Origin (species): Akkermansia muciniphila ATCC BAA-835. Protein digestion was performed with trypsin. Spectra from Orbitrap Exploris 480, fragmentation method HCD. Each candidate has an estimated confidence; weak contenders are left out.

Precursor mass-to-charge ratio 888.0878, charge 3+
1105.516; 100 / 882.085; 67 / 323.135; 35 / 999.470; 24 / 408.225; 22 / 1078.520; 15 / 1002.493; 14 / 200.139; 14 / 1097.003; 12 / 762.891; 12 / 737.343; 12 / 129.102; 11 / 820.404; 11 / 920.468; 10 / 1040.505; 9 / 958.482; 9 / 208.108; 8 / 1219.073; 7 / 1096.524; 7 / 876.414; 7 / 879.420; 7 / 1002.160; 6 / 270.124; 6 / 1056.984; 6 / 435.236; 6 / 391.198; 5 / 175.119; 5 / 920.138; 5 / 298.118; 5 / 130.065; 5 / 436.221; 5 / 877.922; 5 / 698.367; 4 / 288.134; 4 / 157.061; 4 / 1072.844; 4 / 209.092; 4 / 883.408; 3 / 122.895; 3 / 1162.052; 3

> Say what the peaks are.
175.119  y1
698.367  y11^2
762.891  y12^2
820.404  y13^2
877.922  y14^2
999.470  y16^2
1056.984  y17^2
1105.516  y18^2
1162.052  y19^2
1219.073  y20^2
1097.003  y18-NH3^2
208.108  b2-H2O
209.092  b2-NH3
323.135  b3-NH3
435.236  b4-H2O
436.221  b4-NH3
882.085  precursor-H2O^3

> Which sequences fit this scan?
  QPNIPDGWDDEKCIRNFMIQSR (confidence 0.99)

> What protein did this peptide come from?
exo-alpha-sialidase (Amuc_0625, B2UPI5), residues 151 to 172.

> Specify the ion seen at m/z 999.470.
The peak at m/z 999.470 is y16^2: the last 16 residues (GWDDEKCIRNFMIQSR), charge 2+.

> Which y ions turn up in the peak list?
y1, y11, y12, y13, y14, y16, y17, y18, y19 and y20.